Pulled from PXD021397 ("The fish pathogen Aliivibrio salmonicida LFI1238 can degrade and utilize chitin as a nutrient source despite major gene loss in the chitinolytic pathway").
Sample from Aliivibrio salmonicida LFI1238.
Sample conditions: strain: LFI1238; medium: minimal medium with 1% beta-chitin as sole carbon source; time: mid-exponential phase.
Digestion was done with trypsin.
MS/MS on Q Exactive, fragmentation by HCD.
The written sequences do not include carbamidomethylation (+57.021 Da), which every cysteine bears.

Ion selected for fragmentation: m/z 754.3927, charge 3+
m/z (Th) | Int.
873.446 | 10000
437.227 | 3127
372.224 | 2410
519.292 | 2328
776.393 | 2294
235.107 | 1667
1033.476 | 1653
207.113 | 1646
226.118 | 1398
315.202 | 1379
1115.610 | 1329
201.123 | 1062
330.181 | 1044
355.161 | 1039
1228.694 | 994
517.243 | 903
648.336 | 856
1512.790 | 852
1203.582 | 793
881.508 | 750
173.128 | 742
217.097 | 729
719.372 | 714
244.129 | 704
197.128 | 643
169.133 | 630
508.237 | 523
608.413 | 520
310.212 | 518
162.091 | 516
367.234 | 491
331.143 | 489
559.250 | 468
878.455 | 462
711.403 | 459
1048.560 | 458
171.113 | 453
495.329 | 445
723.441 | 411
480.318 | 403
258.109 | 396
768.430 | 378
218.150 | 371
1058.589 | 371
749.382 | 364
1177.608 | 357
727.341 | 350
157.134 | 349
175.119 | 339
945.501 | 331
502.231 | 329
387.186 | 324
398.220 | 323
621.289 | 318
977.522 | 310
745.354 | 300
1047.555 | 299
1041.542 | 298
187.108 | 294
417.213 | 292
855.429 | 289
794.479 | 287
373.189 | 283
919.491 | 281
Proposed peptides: {"FSLSADKPVLGLCPGAEFGPAK": "firm, 99%"}
Modifications: only the fixed ones | Explained intensity: 85% | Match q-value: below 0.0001 | Protein's organism: Aliivibrio salmonicida | Residues the ladder does not order: F1-S2, L3-A5, P8-V9, A21-K22
Identified fragments: 873.446: y9, 437.227: y9++, 372.224: y4, 519.292: y5, 776.393: y8, 235.107: b2, 1033.476: y10, 207.113: a2, 226.118: int. PGA, 315.202: y3, 1115.610: b11, 201.123: y2-NH3, 330.181: b3-H2O, 355.161: int. PGAE, 1228.694: b12, 517.243: y10++, 648.336: y6, 1512.790: y15, 1203.582: y12, 217.097: b2-H2O, 719.372: y7, 244.129: int. DK, 197.128: int. PV, 169.133: int. PV-CO, 508.237: y10-H2O++, 310.212: int. PVL, 367.234: int. PVLG, 331.143: int. GLC, 559.250: int. PGAEFG, 878.455: y17++, 171.113: int. LG, 480.318: int. PVLGL, 258.109: int. GAE, 218.150: y2, 1058.589: b10, 749.382: b7, 945.501: b9, 502.231: int. PGAEF, 387.186: int. LSAD, 621.289: b6, 417.213: b4-H2O, 855.429: y9-H2O, 373.189: int. FGPA